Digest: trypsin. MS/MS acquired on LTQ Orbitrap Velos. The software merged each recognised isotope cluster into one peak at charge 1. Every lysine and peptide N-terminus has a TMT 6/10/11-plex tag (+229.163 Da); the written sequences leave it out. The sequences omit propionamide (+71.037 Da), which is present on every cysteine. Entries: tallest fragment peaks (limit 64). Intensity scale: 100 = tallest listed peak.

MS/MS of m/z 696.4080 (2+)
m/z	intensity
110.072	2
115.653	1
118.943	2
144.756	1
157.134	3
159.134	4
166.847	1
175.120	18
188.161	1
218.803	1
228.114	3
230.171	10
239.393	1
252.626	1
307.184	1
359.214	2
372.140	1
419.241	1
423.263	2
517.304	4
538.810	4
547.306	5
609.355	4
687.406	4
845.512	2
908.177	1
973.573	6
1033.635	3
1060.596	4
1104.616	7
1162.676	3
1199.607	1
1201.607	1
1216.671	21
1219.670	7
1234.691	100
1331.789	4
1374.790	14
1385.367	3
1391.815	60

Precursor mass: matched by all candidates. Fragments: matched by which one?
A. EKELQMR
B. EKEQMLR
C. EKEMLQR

Choose B, EKEQMLR.

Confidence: 95%
Assignments: 175.120 = y1 | 419.241 = y3 | 547.306 = y4 | 517.304 = y6^2 | 359.214 = b1 | 845.512 = b3 | 973.573 = b4 | 1104.616 = b5 | 609.355 = b6^2 | 687.406 = parent-H2O^2 | 1391.815 = parent | 230.171 = cleaved tag